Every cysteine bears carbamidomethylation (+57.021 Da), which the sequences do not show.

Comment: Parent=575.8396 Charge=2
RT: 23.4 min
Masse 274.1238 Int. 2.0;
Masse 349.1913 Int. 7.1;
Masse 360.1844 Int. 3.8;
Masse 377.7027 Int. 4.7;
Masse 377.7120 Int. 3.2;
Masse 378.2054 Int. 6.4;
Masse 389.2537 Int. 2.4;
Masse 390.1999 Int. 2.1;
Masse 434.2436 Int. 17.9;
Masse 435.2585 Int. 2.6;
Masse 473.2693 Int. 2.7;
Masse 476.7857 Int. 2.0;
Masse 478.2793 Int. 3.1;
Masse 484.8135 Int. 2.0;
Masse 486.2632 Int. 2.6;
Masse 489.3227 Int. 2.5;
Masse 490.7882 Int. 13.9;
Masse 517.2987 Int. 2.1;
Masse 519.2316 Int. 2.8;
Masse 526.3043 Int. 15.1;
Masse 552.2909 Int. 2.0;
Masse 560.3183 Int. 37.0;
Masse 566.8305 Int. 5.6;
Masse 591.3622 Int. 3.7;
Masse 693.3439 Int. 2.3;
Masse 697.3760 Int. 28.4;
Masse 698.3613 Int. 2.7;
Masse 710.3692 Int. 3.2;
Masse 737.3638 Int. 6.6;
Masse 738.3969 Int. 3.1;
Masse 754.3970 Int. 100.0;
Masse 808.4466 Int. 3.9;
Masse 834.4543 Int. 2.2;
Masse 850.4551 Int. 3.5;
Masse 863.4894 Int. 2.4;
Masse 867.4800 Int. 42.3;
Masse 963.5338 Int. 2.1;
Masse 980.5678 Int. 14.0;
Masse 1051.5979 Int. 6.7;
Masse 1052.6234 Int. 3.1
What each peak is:
y3 +TLR 389.2537
y5 +GN 560.3183
y6 +H 697.3760
y6(2+) 349.1913
y7 +G 754.3970
y7(2+) 377.7027
y8 +I 867.4800
y8(2+) 434.2436
y9 +L 980.5678
y9(2+) 490.7882
y10 +A 1051.5979
y10(2+) 526.3043
b6 591.3622
y4-NH3 486.2632
y7-NH3 737.3638
y8-NH3 850.4551
y9-NH3 963.5338
y10-H2O(2+) 517.2987
parent-H2O(2+) 566.8305
Ranked matches:
1. VALIGHGNTLR: 0.99
Formula: C50H87N17O14
Precursor error: +2.4 ppm
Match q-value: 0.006
Stretches of unproven order: G7-N8, T9-R11

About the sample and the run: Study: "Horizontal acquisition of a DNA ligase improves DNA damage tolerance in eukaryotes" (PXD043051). The material is from Adineta vaga. Experimental condition: material: whole animal soluble protein extract. The proteins underwent trypsin digestion. Acquired on timsTOF Pro.